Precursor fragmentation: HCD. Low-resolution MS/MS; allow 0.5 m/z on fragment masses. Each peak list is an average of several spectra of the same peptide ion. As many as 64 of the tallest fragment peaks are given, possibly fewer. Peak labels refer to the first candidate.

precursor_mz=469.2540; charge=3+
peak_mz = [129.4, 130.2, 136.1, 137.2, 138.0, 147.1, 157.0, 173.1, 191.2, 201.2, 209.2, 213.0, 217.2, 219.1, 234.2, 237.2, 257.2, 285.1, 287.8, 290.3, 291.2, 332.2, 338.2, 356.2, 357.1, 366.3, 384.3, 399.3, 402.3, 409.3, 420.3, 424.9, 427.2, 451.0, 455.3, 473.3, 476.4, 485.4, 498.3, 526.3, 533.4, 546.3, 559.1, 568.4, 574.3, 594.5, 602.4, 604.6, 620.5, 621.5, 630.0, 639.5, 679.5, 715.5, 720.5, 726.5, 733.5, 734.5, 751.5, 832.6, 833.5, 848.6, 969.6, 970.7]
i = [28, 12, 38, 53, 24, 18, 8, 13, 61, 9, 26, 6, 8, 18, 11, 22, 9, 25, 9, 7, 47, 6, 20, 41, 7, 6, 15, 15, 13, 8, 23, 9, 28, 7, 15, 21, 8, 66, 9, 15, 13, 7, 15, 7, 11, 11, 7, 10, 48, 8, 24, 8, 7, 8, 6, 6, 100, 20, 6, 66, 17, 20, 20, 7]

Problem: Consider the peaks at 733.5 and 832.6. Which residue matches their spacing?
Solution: Peak-to-peak difference 99.1; matches valine (V), residue mass 99.1.

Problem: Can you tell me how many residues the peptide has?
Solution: It contains 13 residues.

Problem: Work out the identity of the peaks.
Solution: 147.1: y1; 234.2: y2; 291.2: y3; 420.3: y4; 533.4: y5; 620.5: y6; 733.5: y7; 832.6: y8; 969.6: y9; 485.4: y9++; 559.1: y10++; 594.5: y11++; 630.0: y12++; 219.1: b2; 290.3: b3; 574.3: b5; 287.8: b5++; 217.2: y2-NH3; 402.3: y4-H2O; 602.4: y6-H2O; 715.5: y7-H2O; 476.4: y9-H2O++; 201.2: b2-H2O; 191.2: a2; 409.3: a4; 546.3: a5; 621.5: y6 M+1; 734.5: y7 M+1; 833.5: y8 M+1; 970.7: y9 M+1

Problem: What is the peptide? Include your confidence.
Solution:
1. FAAFHVLSLEGSK [confident]

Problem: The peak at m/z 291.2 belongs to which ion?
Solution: At m/z 291.2 the ion is y3, which denotes the last 3 residues (GSK), charge 1+.

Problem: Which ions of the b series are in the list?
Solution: b2, b3 and b5.